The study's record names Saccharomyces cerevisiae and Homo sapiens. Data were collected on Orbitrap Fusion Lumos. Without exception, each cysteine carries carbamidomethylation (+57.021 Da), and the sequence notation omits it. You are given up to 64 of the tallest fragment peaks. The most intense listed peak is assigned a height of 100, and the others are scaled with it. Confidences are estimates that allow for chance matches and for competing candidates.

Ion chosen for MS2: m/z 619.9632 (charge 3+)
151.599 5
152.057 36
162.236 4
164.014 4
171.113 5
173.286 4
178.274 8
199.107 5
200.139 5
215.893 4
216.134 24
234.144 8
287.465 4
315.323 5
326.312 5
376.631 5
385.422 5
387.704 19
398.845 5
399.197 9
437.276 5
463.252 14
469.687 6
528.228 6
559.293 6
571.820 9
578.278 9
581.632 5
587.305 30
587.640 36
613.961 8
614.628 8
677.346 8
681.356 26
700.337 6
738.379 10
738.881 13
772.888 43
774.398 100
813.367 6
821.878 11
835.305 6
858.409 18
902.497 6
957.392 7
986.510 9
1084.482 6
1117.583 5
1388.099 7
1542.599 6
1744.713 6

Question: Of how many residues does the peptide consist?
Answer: Residues: 17.

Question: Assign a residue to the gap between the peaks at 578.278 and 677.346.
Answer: It works out to 99.068, which fits valine (V) (residue mass 99.068).

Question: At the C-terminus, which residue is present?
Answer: Residue: lysine (K).

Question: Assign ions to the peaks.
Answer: y2 +SK = 234.144, y4 +TQ = 463.252, y5 +D = 578.278, y6 +V = 677.346, y7 +P = 774.398, y7 2+ = 387.704, y8 +K = 902.497, y11 +GSA = 1117.583, y11 2+ = 559.293, y13 2+ +PF = 681.356, y14 2+ +N = 738.379, y15 2+ +S[Phospho] = 821.878, b2 +SK = 216.134, b10 = 1084.482, y15-H3PO4 2+ = 772.888, y15-NH3 2+ = 813.367, b2-NH3 = 199.107, b4-H3PO4 = 399.197, b7-H3PO4 = 700.337, b9-H3PO4 = 858.409, b9-H2O 2+ = 469.687, b10-H3PO4 = 986.510, precursor-H3PO4 3+ = 587.305, precursor-H2O 3+ = 613.961, internal AK = 200.139, precursor-H3PO4 3+ M+1 = 587.640, y14 2+ M+1 = 738.881

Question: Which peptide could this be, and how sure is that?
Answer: {"SKS[Phospho]NPFGSAKPVDTQSK": 0.98}

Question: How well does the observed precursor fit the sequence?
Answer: Calculated m/z 619.9629 implies an error of +0.4 ppm.

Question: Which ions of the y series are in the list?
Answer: y2, y4, y5, y6, y7, y8, y11, y13, y14 and y15.

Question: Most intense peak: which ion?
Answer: Assignment for m/z 774.398: y7, i.e. the last 7 residues (PVDTQSK), charge 1+.